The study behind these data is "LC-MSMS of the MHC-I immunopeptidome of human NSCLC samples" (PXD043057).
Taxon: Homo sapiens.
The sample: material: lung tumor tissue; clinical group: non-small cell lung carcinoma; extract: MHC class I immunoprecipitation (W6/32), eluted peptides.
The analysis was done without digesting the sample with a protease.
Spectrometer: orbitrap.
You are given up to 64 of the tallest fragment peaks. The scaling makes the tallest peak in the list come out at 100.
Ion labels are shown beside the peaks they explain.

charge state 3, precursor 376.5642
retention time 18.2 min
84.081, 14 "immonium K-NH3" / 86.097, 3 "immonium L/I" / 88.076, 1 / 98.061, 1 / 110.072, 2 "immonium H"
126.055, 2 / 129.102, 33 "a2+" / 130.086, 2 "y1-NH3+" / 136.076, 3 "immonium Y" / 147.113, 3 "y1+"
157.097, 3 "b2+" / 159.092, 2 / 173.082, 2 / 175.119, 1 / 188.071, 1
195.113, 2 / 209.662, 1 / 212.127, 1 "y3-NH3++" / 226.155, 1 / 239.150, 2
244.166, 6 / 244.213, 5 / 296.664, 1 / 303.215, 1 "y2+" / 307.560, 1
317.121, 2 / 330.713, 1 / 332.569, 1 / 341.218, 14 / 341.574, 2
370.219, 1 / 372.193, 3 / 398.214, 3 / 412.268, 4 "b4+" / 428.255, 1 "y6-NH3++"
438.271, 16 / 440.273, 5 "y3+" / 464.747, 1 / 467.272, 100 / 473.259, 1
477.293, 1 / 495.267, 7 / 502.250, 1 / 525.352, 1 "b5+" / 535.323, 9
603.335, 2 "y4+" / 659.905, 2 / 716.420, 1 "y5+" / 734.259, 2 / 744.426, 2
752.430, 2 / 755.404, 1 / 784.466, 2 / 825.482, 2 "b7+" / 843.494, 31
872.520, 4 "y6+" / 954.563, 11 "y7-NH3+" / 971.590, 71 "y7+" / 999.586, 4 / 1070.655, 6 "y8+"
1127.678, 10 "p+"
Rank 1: GVVRIYHRK - 0.99
Modified residues: none | Cleavages seen: 8 of 8 | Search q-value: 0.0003 | Protein: Double-strand-break repair protein rad21 homolog (RAD21, O60216) | Position in protein: 62-70 | Species: Homo sapiens | Precursor neutral mass: 1126.671 Da